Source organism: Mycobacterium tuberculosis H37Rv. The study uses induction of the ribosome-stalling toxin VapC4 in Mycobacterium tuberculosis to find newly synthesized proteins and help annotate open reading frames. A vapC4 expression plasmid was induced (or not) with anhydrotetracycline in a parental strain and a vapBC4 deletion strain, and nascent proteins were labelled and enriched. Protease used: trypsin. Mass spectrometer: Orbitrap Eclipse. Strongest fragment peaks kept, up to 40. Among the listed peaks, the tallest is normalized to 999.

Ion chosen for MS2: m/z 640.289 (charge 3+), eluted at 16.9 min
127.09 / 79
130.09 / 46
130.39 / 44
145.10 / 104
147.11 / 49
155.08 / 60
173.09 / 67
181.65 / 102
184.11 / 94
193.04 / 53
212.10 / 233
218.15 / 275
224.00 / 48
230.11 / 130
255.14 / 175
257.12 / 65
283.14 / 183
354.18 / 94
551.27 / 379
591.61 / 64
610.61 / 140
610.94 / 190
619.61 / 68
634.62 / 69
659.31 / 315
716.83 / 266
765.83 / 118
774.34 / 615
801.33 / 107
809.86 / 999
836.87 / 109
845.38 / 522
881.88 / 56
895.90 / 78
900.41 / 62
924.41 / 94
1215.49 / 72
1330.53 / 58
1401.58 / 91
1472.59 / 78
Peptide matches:
1. AGTAADDTDNRQGGQQDAK - 0.99
Modifications: none
Elemental formula: C73H119N27O34
Intensity explained: 73%
Backbone bonds with an ion: 10 of 18
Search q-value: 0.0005
Protein match: Transcription termination factor Rho (rho, P9WHF3)
Order not shown by the fragments: T8-D9, N10-D17
Peak annotations:
127.09 / 79 ?
130.09 / 46 y1-NH3
130.39 / 44 ?
145.10 / 104 internal TA-CO
147.11 / 49 y1
155.08 / 60 internal TA-H2O
173.09 / 67 internal TA
181.65 / 102 ?
184.11 / 94 ?
193.04 / 53 ?
212.10 / 233 b3-H2O
218.15 / 275 y2
224.00 / 48 ?
230.11 / 130 b3
255.14 / 175 ?
257.12 / 65 ?
283.14 / 183 b4-H2O
354.18 / 94 b5-H2O
551.27 / 379 y10++
591.61 / 64 ?
610.61 / 140 ?
610.94 / 190 ?
619.61 / 68 ?
634.62 / 69 ?
659.31 / 315 y12++
716.83 / 266 y13++
765.83 / 118 y14-NH3++
774.34 / 615 y14++
801.33 / 107 ?
809.86 / 999 y15++
836.87 / 109 y16-NH3++
845.38 / 522 y16++
881.88 / 56 ?
895.90 / 78 y17++
900.41 / 62 ?
924.41 / 94 y18++
1215.49 / 72 ?
1330.53 / 58 ?
1401.58 / 91 ?
1472.59 / 78 ?